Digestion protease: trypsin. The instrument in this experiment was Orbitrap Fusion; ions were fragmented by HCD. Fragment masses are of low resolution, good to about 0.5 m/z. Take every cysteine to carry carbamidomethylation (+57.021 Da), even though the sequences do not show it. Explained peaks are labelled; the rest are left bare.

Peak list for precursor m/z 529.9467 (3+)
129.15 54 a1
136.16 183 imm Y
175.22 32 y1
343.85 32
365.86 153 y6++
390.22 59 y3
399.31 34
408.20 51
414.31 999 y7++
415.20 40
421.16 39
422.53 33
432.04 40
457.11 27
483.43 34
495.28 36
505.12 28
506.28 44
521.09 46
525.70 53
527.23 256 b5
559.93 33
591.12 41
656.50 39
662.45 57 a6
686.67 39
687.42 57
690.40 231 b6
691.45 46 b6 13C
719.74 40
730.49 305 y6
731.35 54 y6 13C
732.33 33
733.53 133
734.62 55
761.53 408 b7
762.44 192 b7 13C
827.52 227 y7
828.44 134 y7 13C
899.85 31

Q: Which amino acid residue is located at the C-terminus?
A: Arginine [R].

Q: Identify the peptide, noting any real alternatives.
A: RAIDAYAPPKDSQR
ID confidence: almost certain
Alternatives: nothing close

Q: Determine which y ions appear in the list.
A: y1, y3, y6 and y7.

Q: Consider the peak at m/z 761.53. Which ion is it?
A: That peak, m/z 761.53, is b7: the first 7 residues (RAIDAYA), charge 1+.

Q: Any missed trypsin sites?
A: The number of missed sites is 2: after R1 and K10.